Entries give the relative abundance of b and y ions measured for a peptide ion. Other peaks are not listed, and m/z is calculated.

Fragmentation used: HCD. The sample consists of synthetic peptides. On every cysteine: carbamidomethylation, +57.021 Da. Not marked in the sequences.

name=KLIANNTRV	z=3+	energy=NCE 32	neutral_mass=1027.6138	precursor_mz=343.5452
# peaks
118.086, 27 = y1
242.186, 39 = b2
274.187, 59 = y2
355.270, 100 = b3
375.235, 100 = y3
426.307, 51 = b4
489.278, 69 = y4
540.350, 12 = b5
603.321, 16 = y5

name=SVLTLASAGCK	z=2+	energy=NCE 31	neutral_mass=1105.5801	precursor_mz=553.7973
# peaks
147.113, 7 = y1
187.108, 84 = b2
300.192, 22 = b3
307.143, 13 = y2
353.681, 2 = y7++
364.165, 26 = y3
401.239, 15 = b4
435.202, 25 = y4
460.747, 4 = y9++
514.324, 2 = b5
522.234, 61 = y5
585.361, 1 = b6
593.271, 100 = y6
706.355, 73 = y7
807.403, 100 = y8
920.487, 81 = y9

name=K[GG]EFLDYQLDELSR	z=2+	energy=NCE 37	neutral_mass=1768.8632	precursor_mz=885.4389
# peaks
175.119, 20 = y1
262.151, 12 = y2
372.188, 20 = b2
375.235, 20 = y3
504.278, 67 = y4
519.256, 25 = b3
619.305, 26 = y5
632.340, 5 = b4
732.389, 28 = y6
747.367, 2 = b5
860.447, 29 = y7
1023.511, 100 = y8
1138.537, 77 = y9
1251.622, 50 = y10
1398.690, 75 = y11
1527.733, 20 = y12

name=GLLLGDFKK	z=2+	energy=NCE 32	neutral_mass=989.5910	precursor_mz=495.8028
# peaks
147.113, 10 = y1
171.113, 53 = b2
275.208, 16 = y2
284.197, 70 = b3
354.208, 8 = y6++
397.281, 2 = b4
410.750, 29 = y7++
422.276, 29 = y3
467.292, 2 = y8++
537.303, 6 = y4
594.325, 100 = y5
707.409, 88 = y6
820.493, 44 = y7

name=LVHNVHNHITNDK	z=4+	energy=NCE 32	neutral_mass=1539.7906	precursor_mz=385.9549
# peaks
147.113, 40 = y1
213.160, 8 = b2
262.140, 52 = y2
317.835, 2 = b8+++
326.830, 1 = y8+++
350.219, 12 = b3
350.698, 2 = b6++
364.190, 16 = y6++
376.183, 29 = y3
407.720, 4 = b7++
421.212, 9 = y7++
443.553, 31 = y11+++
464.262, 8 = b4
476.249, 8 = b8++
476.576, 4 = y12+++
477.230, 100 = y4
489.741, 20 = y8++
539.275, 8 = y9++
563.330, 5 = b5
590.314, 34 = y5
596.297, 15 = y10++
664.826, 4 = y11++
700.389, 3 = b6
727.373, 15 = y6
814.432, 7 = b7
841.416, 11 = y7
951.491, 1 = b8
978.475, 5 = y8

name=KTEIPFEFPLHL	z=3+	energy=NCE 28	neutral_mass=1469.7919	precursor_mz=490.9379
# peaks
132.102, 4 = y1
230.150, 2 = b2
240.152, 30 = y4++
269.161, 46 = y2
285.168, 17 = b5++
313.687, 25 = y5++
358.703, 3 = b6++
359.193, 5 = b3
382.245, 9 = y3
423.224, 5 = b7++
472.277, 98 = b4
479.298, 100 = y4
500.269, 16 = y8++
569.329, 53 = b5
626.366, 72 = y5
716.398, 49 = b6
755.409, 37 = y6
845.440, 57 = b7
902.477, 12 = y7
992.509, 4 = b8
999.530, 2 = y8

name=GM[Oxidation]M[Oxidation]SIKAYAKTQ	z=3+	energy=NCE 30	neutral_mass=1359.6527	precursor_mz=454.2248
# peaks
147.076, 66 = y1
205.064, 56 = b2
248.124, 61 = y2
305.663, 11 = y5++
341.182, 6 = y6++
352.100, 12 = b3
376.177, 5 = b7++
376.219, 41 = y3
405.229, 42 = y7++
439.132, 12 = b4
447.256, 100 = y4
461.771, 11 = y8++
505.287, 36 = y9++
552.216, 6 = b5
578.805, 98 = y10++
610.320, 75 = y5
652.323, 5 = y11++
681.357, 74 = y6
751.348, 7 = b7
809.452, 18 = y7

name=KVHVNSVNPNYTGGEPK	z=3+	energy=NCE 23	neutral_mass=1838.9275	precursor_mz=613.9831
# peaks
147.113, 1 = y1
244.166, 14 = y2
333.190, 4 = b6++
365.230, 4 = b3
382.724, 18 = b7++
430.230, 3 = y4
439.746, 51 = b8++
464.298, 4 = b4
481.733, 100 = y9++
487.251, 13 = y5
488.272, 7 = b9++
538.754, 20 = y10++
545.294, 16 = b10++
578.341, 2 = b5
588.299, 29 = y6
626.825, 18 = b11++
665.373, 6 = b6
677.349, 4 = b12++
688.826, 2 = y13++
734.371, 2 = b14++
738.360, 2 = y14++
751.362, 22 = y7
764.441, 17 = b7
798.892, 6 = b15++
806.889, 3 = y15++
856.424, 1 = y16++
865.405, 8 = y8
878.484, 45 = b8
962.458, 43 = y9
1076.501, 14 = y10
1089.580, 1 = b10

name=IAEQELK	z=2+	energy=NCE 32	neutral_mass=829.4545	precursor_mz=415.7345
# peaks
147.113, 11 = y1
185.128, 21 = b2
260.197, 23 = y2
314.171, 2 = b3
389.239, 10 = y3
442.230, 1 = b4
517.298, 14 = y4
571.272, 6 = b5
646.341, 43 = y5
717.378, 100 = y6

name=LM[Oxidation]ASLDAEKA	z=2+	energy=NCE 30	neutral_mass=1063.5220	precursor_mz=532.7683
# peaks
218.150, 20 = y2
261.127, 47 = b2
332.164, 12 = b3
347.193, 7 = y3
418.230, 13 = y4
476.226, 21 = y9++
488.244, 1 = b9++
646.341, 11 = y6
647.307, 5 = b6
733.373, 33 = y7
804.410, 100 = y8
847.387, 3 = b8
951.445, 18 = y9

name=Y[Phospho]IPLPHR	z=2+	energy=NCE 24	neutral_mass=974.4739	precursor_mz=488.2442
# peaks
175.119, 3 = y1
310.187, 72 = y5++
312.178, 1 = y2
357.121, 16 = b2
366.729, 3 = y6++
409.231, 40 = y3
454.174, 5 = b3
522.315, 5 = y4
567.258, 2 = b4
619.367, 100 = y5

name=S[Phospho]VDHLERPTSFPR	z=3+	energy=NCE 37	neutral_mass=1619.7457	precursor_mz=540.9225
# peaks
175.119, 19 = y1
210.124, 2 = y3++
272.172, 15 = y2
352.690, 10 = y6++
419.240, 9 = y3
430.741, 22 = y7++
495.262, 59 = y8++
506.272, 41 = y4
551.804, 100 = y9++
607.320, 17 = y5
620.333, 72 = y10++
677.847, 38 = y11++
704.373, 52 = y6
727.381, 3 = y12++